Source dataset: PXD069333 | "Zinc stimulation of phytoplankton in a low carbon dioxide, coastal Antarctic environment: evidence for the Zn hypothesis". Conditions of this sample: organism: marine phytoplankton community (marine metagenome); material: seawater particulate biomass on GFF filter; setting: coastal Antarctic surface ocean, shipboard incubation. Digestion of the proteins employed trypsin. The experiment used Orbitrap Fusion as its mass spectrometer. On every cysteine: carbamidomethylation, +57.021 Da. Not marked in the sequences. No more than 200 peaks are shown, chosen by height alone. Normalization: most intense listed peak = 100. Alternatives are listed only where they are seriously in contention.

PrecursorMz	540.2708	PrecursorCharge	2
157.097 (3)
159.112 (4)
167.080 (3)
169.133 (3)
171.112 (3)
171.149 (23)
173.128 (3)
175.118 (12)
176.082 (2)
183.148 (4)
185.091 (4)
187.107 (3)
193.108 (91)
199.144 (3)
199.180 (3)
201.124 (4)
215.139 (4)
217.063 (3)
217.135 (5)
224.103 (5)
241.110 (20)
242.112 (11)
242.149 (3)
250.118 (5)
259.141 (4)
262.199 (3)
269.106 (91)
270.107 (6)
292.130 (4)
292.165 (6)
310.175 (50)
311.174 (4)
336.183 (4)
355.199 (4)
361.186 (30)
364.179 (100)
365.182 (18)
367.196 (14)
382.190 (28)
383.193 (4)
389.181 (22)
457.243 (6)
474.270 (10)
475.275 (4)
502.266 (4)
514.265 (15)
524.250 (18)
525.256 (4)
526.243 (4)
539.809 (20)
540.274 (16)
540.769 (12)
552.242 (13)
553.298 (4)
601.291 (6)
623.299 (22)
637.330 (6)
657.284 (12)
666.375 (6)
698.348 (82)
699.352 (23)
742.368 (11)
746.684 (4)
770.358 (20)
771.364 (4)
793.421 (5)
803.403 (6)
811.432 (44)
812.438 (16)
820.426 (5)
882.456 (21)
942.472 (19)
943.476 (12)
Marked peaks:
310.18,y2
457.24,y3
514.27,y4
601.29,y5
698.35,y6
811.43,y7
942.47,y8
269.11,b2
382.19,b3
623.30,b6
770.36,b7
292.17,y2-H2O
793.42,y7-H2O
364.18,b3-H2O
241.11,a2
742.37,a7
157.10,internal PS-CO
167.08,internal PS-H2O
185.09,internal PS
224.10,internal PSG-H2O
242.11,internal PSG
292.13,internal SGF
355.20,internal LPSG
389.18,internal PSGF
552.24,internal PSGFY
270.11,b2 iso1
365.18,b3-H2O iso1
383.19,b3 iso1
699.35,y6 iso1
771.36,b7 iso1
812.44,y7 iso1
943.48,y8 iso1
Interpretation: HMLPSGFYK
Posterior probability: 99%
Formula: C51H74N12O12S
Calculated monoisotopic mass: 1078.5270 Da
Precursor error: +0.1 ppm
Neutral mass: 1078.527 Da
Order taken from the database: Y8-K9